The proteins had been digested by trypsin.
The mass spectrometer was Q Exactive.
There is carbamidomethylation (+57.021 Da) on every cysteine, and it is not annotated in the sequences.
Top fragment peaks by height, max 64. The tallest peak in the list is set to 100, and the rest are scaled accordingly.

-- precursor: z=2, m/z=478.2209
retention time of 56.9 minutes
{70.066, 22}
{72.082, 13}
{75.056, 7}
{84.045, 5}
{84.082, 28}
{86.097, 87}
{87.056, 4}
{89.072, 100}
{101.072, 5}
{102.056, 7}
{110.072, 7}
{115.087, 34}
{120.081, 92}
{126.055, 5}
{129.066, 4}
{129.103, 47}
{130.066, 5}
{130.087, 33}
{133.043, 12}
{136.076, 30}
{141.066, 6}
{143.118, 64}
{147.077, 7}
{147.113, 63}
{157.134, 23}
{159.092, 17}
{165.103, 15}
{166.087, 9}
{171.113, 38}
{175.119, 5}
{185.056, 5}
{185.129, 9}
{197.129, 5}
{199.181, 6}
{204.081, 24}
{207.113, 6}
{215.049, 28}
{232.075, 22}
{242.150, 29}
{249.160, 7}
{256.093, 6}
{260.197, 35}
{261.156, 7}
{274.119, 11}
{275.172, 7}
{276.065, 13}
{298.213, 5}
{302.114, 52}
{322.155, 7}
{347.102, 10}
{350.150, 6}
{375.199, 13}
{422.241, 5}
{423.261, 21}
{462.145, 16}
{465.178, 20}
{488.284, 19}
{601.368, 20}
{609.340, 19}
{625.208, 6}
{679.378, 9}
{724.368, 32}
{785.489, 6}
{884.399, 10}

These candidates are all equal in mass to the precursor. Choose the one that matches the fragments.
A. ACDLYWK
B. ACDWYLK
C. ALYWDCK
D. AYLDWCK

Chosen: B (ACDWYLK). How many b and y ions match? 6 for A, 8 for B, 3 for C and 2 for D.

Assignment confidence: 0.99
Fragment annotation: {"y1": 147.113, "y2": 260.197, "y3": 423.261, "y4": 609.340, "y5": 724.368, "y6": 884.399, "b2": 232.075, "b3": 347.102, "y1-H2O": 129.103, "y1-NH3": 130.087, "a2": 204.081, "internal-CDW": 462.145, "internal-DWY": 465.178, "internal-CDWY": 625.208, "imm. K-NH3": 84.082, "imm. L/I": 86.097, "imm. C(cam)": 133.043, "imm. Y": 136.076, "imm. W": 159.092}